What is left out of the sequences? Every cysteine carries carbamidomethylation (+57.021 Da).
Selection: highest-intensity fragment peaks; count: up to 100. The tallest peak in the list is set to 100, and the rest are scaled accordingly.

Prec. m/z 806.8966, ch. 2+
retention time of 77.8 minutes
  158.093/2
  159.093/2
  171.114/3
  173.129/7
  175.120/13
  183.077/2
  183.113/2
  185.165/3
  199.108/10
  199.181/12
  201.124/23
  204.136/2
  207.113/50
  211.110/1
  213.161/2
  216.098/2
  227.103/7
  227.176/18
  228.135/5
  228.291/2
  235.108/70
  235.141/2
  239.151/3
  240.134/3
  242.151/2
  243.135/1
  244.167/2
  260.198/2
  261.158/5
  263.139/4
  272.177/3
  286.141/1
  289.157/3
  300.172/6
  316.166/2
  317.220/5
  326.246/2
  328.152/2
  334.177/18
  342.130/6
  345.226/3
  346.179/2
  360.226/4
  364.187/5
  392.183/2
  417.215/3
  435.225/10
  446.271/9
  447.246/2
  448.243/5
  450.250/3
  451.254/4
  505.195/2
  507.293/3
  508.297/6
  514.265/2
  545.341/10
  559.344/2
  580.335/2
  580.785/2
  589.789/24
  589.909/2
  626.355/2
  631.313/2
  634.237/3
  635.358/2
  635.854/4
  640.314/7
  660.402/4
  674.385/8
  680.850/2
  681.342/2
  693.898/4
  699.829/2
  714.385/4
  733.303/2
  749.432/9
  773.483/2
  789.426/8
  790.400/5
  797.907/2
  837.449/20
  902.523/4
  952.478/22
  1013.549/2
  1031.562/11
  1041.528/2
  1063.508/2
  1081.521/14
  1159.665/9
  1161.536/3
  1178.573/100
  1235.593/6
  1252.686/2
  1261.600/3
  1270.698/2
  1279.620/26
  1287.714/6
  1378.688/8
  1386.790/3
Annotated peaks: 175.120 = y1 | 345.226 = y3 | 446.271 = y4 | 545.341 = y5 | 674.385 = y6 | 837.449 = y7 | 952.478 = y8 | 1081.521 = y9 | 1178.573 = y10 | 589.789 = y10 2+ | 1279.620 = y11 | 640.314 = y11 2+ | 1378.688 = y12 | 235.108 = b2 | 334.177 = b3 | 435.225 = b4 | 158.093 = y1-NH3 | 1063.508 = y9-H2O | 1161.536 = y10-NH3 | 580.785 = y10-H2O 2+ | 1261.600 = y11-H2O | 631.313 = y11-H2O 2+ | 316.166 = b3-H2O | 417.215 = b4-H2O | 514.265 = b5-H2O | 207.113 = a2 | 171.114 = internal GI | 173.129 = internal VT-CO | 183.113 = internal VT-H2O | 199.108 = internal TP | 201.124 = internal VT | 227.103 = internal PE | 263.139 = internal YV | 328.152 = internal TPE | 342.130 = internal PED | 346.179 = internal YVT-H2O | 364.187 = internal YVT | 392.183 = internal YEV | 505.195 = internal PEDY | 634.237 = internal PEDYE | 733.303 = internal PEDYEV
Plausible peptides:
* AYVTPEDYEVTGIR - 99%
Elemental formula: C72H109N17O25
Error: +0.4 ppm
Matched intensity: 69%
Bond coverage: 11 of 13
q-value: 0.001
Residues the ladder does not order: A1-Y2, G12-I13

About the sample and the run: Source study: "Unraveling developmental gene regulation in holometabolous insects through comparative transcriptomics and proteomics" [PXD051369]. Species sampled: Bombyx mori. Sample details: material: whole animal; time: pupa, day 3 post-pupation; stage: pupa. Enzymatic digestion was performed using trypsin. Measured on Orbitrap Exploris 480 (HCD).